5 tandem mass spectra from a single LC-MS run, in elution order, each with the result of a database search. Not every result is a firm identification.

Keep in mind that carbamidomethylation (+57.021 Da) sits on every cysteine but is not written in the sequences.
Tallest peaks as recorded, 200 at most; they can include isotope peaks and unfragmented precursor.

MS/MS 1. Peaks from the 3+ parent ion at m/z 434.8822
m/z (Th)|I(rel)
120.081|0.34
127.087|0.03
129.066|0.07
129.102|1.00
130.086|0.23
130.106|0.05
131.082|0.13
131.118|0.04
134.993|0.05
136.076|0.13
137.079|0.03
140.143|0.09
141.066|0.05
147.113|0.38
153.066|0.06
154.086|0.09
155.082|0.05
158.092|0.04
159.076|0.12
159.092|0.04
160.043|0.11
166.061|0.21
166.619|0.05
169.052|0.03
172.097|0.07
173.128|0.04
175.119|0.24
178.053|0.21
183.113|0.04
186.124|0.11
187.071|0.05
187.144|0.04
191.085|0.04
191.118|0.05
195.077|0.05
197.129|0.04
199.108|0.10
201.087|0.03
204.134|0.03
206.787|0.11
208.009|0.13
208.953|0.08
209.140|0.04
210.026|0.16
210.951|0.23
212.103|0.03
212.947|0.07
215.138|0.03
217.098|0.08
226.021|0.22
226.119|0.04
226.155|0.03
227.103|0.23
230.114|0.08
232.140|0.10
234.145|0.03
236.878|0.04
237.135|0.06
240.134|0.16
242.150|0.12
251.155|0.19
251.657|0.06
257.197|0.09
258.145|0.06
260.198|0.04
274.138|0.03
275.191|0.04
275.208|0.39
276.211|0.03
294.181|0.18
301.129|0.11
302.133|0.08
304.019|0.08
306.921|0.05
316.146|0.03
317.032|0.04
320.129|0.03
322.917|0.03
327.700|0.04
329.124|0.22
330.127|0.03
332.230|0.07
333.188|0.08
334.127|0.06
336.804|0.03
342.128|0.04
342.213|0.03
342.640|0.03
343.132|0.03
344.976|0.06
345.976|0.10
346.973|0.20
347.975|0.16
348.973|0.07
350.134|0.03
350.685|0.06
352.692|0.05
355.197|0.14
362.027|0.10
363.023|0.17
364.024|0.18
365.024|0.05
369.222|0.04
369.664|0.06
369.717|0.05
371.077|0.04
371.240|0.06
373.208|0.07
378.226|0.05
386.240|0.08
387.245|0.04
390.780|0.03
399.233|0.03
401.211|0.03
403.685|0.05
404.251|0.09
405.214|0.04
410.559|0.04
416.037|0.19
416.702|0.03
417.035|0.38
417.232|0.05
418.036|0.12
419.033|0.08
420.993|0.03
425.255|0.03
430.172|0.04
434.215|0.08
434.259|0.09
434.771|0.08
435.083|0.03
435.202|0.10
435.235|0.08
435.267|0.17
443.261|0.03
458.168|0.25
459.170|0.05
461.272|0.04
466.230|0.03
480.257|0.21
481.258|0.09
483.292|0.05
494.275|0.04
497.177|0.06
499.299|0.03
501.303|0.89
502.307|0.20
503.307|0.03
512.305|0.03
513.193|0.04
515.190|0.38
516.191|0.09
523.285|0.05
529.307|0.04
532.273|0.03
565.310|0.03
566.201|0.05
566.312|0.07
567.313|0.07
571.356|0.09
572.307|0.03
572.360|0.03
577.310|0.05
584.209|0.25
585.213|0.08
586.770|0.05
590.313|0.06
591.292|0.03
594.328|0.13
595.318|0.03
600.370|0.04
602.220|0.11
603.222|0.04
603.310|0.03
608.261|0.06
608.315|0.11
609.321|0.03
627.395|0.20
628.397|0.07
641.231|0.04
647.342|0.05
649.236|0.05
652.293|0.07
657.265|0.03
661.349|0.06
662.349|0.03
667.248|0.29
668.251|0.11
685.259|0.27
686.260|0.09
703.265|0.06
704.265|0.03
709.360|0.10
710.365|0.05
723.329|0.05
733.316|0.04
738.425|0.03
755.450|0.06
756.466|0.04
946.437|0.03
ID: (fo)-HYEGSTVPEKK (0.90)
Order taken from the database: none
Ions assigned:
mz,ion
129.102,y1-H2O
130.086,y1-NH3
130.106,y1-H2O isotope
136.076,immonium Y
137.079,immonium Y isotope
147.113,y1
166.061,b1
242.150,y4-H2O^2+
251.155,y4^2+
251.657,y4^2+ isotope
257.197,y2-H2O
275.208,y2
276.211,y2 isotope
301.129,a2
329.124,b2
330.127,b2 isotope
350.134,int(YEG)
355.197,int(PEK)
386.240,y3-H2O
387.245,y3-H2O isotope
404.251,y3
430.172,a3
458.168,b3
459.170,b3 isotope
483.292,y4-H2O
497.177,b4-H2O
501.303,y4
502.307,y4 isotope
503.307,y4 2nd isotope
515.190,b4
516.191,b4 isotope
584.209,b5-H2O
585.213,b5-H2O isotope
600.370,y5
602.220,b5
603.222,b5 isotope
685.259,b6-H2O
686.260,b6-H2O isotope
703.265,b6
704.265,b6 isotope

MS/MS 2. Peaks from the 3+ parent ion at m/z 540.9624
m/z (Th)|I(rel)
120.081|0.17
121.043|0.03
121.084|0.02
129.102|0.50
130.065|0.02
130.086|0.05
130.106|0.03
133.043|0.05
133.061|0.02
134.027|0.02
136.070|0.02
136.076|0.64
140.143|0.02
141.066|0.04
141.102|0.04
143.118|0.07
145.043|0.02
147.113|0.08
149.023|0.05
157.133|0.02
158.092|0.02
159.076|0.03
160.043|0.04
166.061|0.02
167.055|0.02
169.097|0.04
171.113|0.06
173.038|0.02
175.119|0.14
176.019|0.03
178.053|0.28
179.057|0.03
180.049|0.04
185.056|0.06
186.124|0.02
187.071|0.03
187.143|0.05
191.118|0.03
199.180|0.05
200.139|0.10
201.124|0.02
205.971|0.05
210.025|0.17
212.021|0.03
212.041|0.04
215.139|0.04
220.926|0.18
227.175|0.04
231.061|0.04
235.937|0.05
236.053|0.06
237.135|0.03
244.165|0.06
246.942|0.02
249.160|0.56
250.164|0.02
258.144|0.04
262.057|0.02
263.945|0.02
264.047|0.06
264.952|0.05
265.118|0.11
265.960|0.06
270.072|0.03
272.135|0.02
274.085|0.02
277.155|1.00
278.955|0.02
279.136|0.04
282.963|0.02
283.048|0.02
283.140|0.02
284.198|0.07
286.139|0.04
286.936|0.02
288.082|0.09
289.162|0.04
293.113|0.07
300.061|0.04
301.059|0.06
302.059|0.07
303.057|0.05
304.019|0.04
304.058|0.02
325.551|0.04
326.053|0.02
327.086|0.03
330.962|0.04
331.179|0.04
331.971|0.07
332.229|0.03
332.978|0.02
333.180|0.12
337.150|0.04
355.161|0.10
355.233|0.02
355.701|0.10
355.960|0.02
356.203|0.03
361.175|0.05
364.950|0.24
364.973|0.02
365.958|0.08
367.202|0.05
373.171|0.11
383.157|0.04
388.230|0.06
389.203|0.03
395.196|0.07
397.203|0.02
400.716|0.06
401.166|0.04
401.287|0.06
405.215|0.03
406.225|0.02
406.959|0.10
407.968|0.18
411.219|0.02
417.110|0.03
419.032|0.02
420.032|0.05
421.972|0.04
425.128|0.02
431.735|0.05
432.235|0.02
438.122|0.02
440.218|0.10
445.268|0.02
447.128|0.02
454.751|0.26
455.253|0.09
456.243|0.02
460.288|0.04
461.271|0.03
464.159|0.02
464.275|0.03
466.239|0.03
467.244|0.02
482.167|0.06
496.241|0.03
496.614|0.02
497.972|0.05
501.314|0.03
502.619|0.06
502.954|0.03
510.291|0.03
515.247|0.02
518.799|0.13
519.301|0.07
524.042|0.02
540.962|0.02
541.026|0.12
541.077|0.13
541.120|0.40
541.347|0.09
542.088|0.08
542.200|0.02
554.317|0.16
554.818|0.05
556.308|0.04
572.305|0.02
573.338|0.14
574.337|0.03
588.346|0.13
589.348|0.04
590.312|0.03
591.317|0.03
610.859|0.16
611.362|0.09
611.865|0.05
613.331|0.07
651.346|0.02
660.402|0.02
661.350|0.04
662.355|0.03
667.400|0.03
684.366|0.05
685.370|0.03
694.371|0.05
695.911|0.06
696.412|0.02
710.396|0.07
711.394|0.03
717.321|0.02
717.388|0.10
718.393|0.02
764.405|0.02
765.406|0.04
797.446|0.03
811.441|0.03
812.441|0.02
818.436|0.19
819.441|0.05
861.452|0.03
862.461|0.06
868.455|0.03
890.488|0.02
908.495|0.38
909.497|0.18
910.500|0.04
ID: DN(deam)GLLAKPTHGDIIR (0.98)
Order taken from the database: G11-D12
Ions assigned:
mz,ion
158.092,y1-NH3
175.119,y1
231.061,b2
270.072,b3-H2O
288.082,b3
355.701,y6^2+
356.203,y6^2+ isotope
373.171,a4
383.157,b4-H2O
401.166,b4
401.287,y3
406.225,y7^2+
445.268,y12^3+
454.751,y8^2+
455.253,y8^2+ isotope
456.243,b9^2+
464.275,y13^3+
496.241,b5-H2O
502.619,y14^3+
502.954,y14^3+ isotope
518.799,y9^2+
519.301,y9^2+ isotope
540.962,p^3+
554.317,y10^2+
554.818,y10^2+ isotope
556.308,y5-NH3
573.338,y5
574.337,y5 isotope
610.859,y11^2+
611.362,y11^2+ isotope
611.865,y11^2+ 2nd isotope
667.400,y12^2+
695.911,y13^2+
696.412,y13^2+ isotope
710.396,y6
711.394,y6 isotope
811.441,y7
812.441,y7 isotope
890.488,y8-H2O
908.495,y8
909.497,y8 isotope
910.500,y8 2nd isotope

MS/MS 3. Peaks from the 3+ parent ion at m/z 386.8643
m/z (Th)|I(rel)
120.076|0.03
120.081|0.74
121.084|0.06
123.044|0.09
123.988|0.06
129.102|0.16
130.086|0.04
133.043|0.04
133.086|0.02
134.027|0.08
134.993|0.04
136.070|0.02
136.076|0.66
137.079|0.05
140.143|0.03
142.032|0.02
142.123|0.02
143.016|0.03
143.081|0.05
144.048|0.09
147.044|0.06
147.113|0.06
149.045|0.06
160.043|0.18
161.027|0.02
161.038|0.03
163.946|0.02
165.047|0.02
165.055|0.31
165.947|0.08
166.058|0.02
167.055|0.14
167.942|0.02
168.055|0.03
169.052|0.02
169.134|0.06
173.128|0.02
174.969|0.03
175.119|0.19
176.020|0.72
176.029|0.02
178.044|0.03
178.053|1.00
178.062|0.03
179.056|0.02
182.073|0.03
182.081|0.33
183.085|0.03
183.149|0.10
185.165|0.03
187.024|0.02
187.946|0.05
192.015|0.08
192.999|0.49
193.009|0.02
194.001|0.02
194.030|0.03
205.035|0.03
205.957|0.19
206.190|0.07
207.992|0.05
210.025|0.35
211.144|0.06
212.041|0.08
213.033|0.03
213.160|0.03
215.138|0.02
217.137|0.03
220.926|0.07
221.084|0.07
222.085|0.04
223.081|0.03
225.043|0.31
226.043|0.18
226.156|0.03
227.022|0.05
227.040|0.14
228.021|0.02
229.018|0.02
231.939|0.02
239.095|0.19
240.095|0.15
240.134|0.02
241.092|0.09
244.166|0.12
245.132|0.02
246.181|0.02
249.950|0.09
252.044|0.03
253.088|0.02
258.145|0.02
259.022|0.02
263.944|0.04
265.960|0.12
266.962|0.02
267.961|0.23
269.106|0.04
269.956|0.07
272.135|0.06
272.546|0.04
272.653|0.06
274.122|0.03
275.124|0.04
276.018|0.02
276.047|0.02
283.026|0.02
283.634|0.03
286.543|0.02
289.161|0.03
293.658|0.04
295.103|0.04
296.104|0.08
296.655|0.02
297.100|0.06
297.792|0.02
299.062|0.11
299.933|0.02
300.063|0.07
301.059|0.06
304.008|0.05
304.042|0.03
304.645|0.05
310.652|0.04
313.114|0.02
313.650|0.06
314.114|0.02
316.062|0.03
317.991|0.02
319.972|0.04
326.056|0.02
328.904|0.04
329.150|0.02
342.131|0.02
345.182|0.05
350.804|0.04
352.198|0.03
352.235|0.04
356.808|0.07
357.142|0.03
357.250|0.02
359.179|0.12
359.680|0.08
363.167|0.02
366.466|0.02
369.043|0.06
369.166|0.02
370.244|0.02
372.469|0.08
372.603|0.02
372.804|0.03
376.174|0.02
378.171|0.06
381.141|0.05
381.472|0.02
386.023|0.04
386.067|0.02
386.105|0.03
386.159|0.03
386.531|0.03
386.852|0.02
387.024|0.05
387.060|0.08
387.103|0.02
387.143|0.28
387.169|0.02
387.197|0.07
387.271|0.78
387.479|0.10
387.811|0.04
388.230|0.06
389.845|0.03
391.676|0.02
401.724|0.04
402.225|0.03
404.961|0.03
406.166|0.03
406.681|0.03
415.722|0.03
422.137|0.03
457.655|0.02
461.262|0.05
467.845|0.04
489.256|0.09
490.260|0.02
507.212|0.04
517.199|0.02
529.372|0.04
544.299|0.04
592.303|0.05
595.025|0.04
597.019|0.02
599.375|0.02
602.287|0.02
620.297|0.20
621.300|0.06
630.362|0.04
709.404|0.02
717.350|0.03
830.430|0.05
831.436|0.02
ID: LTHHMPLFY (0.50)
Ions assigned:
mz,ion
120.081,immonium F
121.084,immonium F isotope
136.076,immonium Y
137.079,immonium Y isotope
182.081,y1
183.085,y1 isotope
215.138,b2
245.132,b4^2+
310.652,b5^2+
329.150,y2
352.198,b3
359.179,b6^2+
359.680,b6^2+ isotope
376.174,int(THH)
406.166,int(HHM)
415.722,b7^2+
461.262,a4
489.256,b4
490.260,b4 isotope
507.212,int(THHM)
592.303,a5
602.287,b5-H2O
620.297,b5
621.300,b5 isotope
717.350,b6
830.430,b7
831.436,b7 isotope

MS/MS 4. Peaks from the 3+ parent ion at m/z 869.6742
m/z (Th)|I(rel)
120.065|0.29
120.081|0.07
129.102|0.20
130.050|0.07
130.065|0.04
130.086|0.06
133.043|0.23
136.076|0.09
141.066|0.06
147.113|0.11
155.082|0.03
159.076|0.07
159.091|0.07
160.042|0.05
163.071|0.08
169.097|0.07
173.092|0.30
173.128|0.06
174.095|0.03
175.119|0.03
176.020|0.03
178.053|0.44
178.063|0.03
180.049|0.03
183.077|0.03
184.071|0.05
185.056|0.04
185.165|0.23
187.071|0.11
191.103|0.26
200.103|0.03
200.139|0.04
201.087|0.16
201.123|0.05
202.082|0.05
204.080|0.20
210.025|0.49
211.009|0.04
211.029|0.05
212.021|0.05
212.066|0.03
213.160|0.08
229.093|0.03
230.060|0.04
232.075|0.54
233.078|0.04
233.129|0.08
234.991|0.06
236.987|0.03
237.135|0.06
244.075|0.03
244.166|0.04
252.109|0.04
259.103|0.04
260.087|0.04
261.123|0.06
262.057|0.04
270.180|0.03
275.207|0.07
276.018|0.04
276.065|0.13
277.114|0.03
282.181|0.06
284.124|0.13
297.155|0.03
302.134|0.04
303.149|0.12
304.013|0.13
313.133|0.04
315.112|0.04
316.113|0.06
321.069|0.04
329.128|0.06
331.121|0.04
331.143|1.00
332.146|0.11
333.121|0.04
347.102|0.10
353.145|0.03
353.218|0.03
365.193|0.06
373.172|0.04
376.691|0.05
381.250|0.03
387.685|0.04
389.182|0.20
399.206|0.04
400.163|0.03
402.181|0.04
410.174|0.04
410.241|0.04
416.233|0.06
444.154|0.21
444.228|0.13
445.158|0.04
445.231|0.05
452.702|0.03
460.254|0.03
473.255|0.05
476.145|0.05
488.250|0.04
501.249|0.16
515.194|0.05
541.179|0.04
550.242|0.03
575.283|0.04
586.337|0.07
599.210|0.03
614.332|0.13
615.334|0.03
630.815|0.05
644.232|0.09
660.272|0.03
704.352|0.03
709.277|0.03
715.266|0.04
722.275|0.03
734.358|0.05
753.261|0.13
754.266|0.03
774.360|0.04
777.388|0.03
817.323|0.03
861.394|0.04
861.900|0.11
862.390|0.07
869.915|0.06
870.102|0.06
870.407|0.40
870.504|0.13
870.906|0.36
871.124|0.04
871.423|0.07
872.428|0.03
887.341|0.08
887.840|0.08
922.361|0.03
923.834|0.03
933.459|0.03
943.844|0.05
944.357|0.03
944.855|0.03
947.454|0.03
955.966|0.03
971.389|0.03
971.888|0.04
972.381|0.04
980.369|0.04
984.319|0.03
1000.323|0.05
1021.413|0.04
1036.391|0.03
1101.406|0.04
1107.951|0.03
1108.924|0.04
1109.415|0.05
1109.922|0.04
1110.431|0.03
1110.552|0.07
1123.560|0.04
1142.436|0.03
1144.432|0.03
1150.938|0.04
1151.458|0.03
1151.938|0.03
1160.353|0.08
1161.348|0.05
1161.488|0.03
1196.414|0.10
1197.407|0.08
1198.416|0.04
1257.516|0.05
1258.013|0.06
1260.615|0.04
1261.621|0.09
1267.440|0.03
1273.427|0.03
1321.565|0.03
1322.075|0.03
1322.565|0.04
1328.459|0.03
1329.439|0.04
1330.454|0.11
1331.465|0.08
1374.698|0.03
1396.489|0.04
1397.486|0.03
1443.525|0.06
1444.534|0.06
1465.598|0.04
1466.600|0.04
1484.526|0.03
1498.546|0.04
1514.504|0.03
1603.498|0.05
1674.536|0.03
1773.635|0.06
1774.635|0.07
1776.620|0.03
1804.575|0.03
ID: CAVLGLCCSPDGCHADPACDAEAT (0.90)
Specificity: one end was not made by the enzyme
Order taken from the database: C1-A2, C8-D16, P17-A18, C19-D20
Ions assigned:
mz,ion
120.065,y1
133.043,a1
173.092,y2-H2O
174.095,y2-H2O isotope
191.103,y2
204.080,a2
232.075,b2
233.078,b2 isotope
270.180,int(VLG)
284.124,int(ADP)
302.134,y3-H2O
303.149,a3
313.133,b3-H2O
316.113,int(DAE)
329.128,int(PAC)
331.143,b3
332.146,b3 isotope
347.102,int(ACD)
373.172,y4-H2O
416.233,a4
444.154,int(DPAC)
444.228,b4
445.158,int(DPAC) isotope
445.231,b4 isotope
473.255,a5
476.145,int(CDAE)
501.249,b5
515.194,int(PACDA)
586.337,a6
614.332,b6
615.334,b6 isotope
644.232,int(PACDAE)
774.360,b7
887.341,b16^2+
887.840,b16^2+ isotope
971.389,b18^2+
971.888,b18^2+ isotope
972.381,b18^2+ 2nd isotope
1108.924,b20^2+
1144.432,b21^2+

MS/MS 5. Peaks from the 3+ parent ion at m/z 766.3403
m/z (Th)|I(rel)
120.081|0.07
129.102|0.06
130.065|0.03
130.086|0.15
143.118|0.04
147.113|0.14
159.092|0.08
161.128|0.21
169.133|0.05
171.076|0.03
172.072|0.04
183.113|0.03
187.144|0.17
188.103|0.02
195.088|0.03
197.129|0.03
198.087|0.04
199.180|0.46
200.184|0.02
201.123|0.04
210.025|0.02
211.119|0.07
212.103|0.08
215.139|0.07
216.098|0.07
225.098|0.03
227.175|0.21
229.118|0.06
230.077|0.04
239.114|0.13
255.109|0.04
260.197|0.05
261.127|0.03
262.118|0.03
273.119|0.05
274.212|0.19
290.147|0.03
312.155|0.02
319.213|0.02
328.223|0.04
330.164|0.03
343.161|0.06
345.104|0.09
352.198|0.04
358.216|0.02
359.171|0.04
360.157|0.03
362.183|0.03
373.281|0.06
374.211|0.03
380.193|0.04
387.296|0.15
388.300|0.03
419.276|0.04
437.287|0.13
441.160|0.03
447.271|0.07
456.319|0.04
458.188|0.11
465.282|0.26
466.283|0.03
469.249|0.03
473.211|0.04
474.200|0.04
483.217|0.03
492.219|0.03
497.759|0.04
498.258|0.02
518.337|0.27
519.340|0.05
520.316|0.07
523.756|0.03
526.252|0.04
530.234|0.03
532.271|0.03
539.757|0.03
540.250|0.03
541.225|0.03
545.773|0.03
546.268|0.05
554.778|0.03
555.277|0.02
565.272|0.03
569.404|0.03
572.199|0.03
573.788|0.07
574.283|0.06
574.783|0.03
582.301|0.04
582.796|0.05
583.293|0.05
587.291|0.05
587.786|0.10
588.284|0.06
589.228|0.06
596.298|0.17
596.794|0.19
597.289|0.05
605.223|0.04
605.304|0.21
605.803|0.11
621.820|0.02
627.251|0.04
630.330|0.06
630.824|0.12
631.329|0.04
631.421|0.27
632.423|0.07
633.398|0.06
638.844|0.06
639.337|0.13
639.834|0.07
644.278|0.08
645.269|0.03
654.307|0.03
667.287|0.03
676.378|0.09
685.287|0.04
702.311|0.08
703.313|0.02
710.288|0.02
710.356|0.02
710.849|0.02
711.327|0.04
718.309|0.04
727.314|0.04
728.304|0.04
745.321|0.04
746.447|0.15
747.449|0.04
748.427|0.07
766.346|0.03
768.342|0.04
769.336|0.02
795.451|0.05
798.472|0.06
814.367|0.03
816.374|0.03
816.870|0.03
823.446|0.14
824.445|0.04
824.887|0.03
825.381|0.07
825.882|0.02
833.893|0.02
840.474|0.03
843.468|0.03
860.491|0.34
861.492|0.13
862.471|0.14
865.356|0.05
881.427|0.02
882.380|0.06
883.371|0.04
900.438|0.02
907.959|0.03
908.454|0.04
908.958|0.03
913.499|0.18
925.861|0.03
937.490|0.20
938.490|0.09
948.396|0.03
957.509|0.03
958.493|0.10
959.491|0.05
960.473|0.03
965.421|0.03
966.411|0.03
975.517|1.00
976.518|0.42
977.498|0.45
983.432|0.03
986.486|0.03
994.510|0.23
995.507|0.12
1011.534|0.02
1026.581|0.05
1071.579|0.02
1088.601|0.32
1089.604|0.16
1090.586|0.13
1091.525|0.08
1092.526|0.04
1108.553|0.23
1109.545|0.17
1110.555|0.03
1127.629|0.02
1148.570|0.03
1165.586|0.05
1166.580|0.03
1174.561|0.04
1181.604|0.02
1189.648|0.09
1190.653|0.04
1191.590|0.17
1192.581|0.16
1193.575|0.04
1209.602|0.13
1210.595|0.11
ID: not identified

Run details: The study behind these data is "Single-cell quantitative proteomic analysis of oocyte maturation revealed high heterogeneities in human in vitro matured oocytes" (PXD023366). Origin (species): Homo sapiens. Sample details: material: oocyte (single cell); time: germinal vesicle stage; treatment: none (immature). Proteins were cut into peptides with trypsin. Recorded with HCD fragmentation (instrument: Q Exactive HF).